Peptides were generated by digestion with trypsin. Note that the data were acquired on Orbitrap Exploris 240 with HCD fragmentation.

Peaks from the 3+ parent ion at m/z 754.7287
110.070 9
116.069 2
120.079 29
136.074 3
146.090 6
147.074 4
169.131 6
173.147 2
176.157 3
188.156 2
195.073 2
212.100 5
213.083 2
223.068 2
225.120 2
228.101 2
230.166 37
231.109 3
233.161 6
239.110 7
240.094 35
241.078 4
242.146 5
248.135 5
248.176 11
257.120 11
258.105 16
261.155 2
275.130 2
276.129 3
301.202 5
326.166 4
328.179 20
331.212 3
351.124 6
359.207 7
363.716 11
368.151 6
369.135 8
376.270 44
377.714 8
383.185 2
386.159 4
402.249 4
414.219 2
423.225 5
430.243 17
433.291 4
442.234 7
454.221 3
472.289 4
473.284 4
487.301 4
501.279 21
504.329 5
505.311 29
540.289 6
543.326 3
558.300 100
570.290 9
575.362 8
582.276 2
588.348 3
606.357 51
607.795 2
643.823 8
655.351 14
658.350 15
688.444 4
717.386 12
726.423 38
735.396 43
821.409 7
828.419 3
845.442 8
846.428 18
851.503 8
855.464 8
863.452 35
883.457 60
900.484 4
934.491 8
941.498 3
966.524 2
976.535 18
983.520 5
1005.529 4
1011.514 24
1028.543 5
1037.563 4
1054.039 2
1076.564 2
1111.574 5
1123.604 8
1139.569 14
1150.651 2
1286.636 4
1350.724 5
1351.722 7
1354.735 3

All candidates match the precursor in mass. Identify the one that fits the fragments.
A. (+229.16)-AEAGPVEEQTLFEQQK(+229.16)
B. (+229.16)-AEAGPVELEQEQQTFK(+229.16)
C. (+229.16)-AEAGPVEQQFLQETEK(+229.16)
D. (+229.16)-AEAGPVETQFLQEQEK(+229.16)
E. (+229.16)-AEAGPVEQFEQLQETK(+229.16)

(+229.16)-AEAGPVEQQFLQETEK(+229.16) (C).

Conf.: 0.99
Labelled peaks: 376.270 (y(1)), 505.311 (y(2)), 606.357 (y(3)), 735.396 (y(4)), 863.452 (y(5)), 976.535 (y(6)), 1123.604 (y(7)), 301.202 (b(1)), 430.243 (b(2)), 501.279 (b(3)), 558.300 (b(4)), 655.351 (b(5)), 883.457 (b(7)), 1011.514 (b(8)), 1139.569 (b(9)), 1286.636 (b(10)), 487.301 (y(2)-18), 588.348 (y(3)-18), 717.386 (y(4)-18), 845.442 (y(5)-18), 846.428 (y(5)-17), 423.225 (y(5)-18^2+), 540.289 (b(4)-18), 402.249 (a(2)), 473.284 (a(3)), 855.464 (a(7)), 983.520 (a(8)), 1111.574 (a(9)), 233.161 (int(FL-28)), 240.094 (int(EQ-18)), 242.146 (int(LQ)), 248.135 (int(QF-28)), 257.120 (int(QQ)), 258.105 (int(EQ)), 261.155 (int(FL)), 276.129 (int(QF)), 326.166 (int(PVE)), 368.151 (int(EQQ-18)), 383.185 (int(GPVE)), 386.159 (int(EQQ)), 454.221 (int(PVEQ)), 582.276 (int(PVEQQ)), 120.079 (imm F), 230.166 (intact tag)